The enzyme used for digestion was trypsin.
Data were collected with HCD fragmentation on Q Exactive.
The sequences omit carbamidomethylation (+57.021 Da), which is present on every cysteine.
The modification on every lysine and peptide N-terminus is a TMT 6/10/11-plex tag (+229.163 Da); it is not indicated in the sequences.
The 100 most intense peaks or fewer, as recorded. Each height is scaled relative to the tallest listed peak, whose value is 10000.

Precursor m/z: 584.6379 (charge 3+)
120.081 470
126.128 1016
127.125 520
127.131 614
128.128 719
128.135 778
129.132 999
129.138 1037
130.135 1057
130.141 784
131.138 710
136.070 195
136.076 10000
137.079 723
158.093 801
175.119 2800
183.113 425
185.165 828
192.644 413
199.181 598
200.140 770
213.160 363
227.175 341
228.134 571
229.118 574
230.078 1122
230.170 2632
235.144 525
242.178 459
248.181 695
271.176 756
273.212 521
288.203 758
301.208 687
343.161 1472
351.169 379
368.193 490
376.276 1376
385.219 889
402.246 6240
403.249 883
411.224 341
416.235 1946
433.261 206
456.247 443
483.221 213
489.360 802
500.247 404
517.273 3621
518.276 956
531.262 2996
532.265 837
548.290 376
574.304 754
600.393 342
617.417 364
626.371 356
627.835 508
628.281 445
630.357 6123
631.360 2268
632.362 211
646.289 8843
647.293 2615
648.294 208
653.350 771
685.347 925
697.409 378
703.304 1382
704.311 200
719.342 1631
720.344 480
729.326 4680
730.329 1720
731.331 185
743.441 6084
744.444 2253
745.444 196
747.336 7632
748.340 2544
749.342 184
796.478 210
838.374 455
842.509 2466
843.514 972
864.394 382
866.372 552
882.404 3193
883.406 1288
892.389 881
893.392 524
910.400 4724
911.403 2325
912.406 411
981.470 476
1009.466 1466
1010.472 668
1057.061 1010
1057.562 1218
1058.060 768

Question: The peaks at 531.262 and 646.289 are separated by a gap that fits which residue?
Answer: gap=115.027; residue=aspartate (D); residue mass=115.027

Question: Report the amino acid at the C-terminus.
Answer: Arginine (R)

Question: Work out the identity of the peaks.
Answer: 175.119 y1 +R; 288.203 y2 +L; 402.246 y3 +N; 517.273 y4 +D; 630.357 y5 +L; 743.441 y6 +I; 842.509 y7 +V; 301.208 b1 +A; 416.235 b2 +D; 531.262 b3 +D; 646.289 b4 +D; 747.336 b5 +T; 910.400 b6 +Y; 1009.466 b7 +V; 158.093 y1-NH3; 271.176 y2-NH3; 385.219 y3-NH3; 500.247 y4-NH3; 628.281 b4-H2O; 729.326 b5-H2O; 892.389 b6-H2O; 273.212 a1; 719.342 a5; 882.404 a6; 981.470 a7; 185.165 internal VI-CO; 199.181 internal IL-CO; 200.140 internal NL-CO; 213.160 internal VI; 227.175 internal IL; 228.134 internal NL; 229.118 internal LD; 230.078 internal DN; 343.161 internal LDN; 456.247 internal ILDN; 136.076 Imm-Y; 230.170 cleaved tag; 126.128 tag reporter; 127.125 tag reporter; 127.131 tag reporter; 128.128 tag reporter; 128.135 tag reporter; 129.132 tag reporter; 129.138 tag reporter; 130.135 tag reporter; 130.141 tag reporter; 131.138 tag reporter; 137.079 Imm-Y M+1; 403.249 y3 M+1; 518.276 y4 M+1; 532.265 b3 M+1; 631.360 y5 M+1; 632.362 y5 M+2; 647.293 b4 M+1; 648.294 b4 M+2; 720.344 a5 M+1; 730.329 b5-H2O M+1; 731.331 b5-H2O M+2; 744.444 y6 M+1; 745.444 y6 M+2; 748.340 b5 M+1; 749.342 b5 M+2; 843.514 y7 M+1; 883.406 a6 M+1; 893.392 b6-H2O M+1; 911.403 b6 M+1; 912.406 b6 M+2; 1010.472 b7 M+1

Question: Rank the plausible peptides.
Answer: ADDDTYVILDNLR
P(correct): 99%